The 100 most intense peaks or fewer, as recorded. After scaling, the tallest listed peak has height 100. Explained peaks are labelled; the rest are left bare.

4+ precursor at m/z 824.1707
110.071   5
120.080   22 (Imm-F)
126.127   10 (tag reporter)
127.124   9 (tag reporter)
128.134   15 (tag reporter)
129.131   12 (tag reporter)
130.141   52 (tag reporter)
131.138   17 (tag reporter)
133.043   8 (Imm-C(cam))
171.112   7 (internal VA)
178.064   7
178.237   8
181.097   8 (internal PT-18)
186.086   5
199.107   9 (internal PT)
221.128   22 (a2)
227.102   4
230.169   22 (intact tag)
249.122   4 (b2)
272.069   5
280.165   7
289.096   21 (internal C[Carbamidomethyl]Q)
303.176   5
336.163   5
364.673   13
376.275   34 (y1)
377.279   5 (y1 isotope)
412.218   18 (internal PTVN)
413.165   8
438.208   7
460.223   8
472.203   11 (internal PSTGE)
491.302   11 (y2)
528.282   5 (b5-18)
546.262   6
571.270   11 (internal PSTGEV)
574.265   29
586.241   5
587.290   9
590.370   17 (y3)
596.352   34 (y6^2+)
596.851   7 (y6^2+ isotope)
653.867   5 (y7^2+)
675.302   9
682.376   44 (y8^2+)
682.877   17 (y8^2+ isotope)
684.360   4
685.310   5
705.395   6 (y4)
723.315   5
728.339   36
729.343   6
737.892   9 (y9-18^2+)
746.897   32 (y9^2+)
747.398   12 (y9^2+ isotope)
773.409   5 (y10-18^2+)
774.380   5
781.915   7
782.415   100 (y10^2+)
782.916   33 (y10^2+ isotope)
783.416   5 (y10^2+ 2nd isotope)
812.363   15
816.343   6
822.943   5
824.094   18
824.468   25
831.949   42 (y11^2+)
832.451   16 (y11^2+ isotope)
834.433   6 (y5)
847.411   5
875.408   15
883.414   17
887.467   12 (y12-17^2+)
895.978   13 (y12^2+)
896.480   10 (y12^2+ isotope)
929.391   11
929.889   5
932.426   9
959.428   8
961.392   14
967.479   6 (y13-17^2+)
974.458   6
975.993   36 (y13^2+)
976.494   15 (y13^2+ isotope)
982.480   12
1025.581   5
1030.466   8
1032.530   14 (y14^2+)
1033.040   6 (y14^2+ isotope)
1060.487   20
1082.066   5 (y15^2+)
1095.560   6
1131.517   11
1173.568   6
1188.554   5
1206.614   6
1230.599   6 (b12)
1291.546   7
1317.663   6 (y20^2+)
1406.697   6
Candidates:
- TFPTVNPSTGEVIC[Carbamidomethyl]QVAEGDK[TMT6plex]EDVDK[TMT6plex]: 99%
Calculated monoisotopic mass: 3292.6539 Da
Intensity explained: 65%
Cleavages seen: 17 of 25
Protein: Aldehyde dehydrogenase domain-containing protein (ALDH2, A0ABI8ADG5)
Protein positions: 53-78
Measured neutral mass: 3292.654 Da
Order not shown by the fragments: T1-F2, P3-N6, P7-E11

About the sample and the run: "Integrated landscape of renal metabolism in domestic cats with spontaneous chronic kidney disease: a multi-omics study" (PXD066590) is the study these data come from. Source species: Felis catus. The sample: material: kidney cortex. The protein sample was treated with trypsin for digestion. What were the spectra measured on? Orbitrap Fusion Lumos.